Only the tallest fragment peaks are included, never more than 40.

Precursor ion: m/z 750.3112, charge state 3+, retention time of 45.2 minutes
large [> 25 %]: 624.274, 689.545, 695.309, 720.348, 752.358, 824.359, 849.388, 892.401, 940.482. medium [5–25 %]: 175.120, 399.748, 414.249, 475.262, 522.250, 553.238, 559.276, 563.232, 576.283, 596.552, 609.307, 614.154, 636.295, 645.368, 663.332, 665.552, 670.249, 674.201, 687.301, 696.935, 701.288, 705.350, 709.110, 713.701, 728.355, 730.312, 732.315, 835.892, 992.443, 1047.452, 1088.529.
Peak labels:
175.120 y1
576.283 y4
663.332 y5
720.348 y6
849.388 y7
553.238 b5
624.274 b6
695.309 b7
824.359 b8
559.276 y4-17
Peptide call: HASQEAAEEDANM[Oxidation]EGSC[Carbamidomethyl]QIR - fairly high, 90%
Mods: oxidation on M13 and carbamidomethylation on C17; Precursor mass error: -0.1 ppm; Share of listed intensity explained: 42%; Bond coverage: 9 of 19; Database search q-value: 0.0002; Protein: P21-carboxy-terminal region-binding protein (TGRH88_047800, A0A7J6K1H3); Protein positions: 342-361; Protein's organism: Toxoplasma gondii; Neutral mass: 2247.912 Da; Residues the ladder does not order: H1-E5, E9-M13, C17-I19

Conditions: The study covers Homo sapiens and Toxoplasma gondii RH. The protein sample was treated with trypsin for digestion. The measurements were made on Q Exactive HF.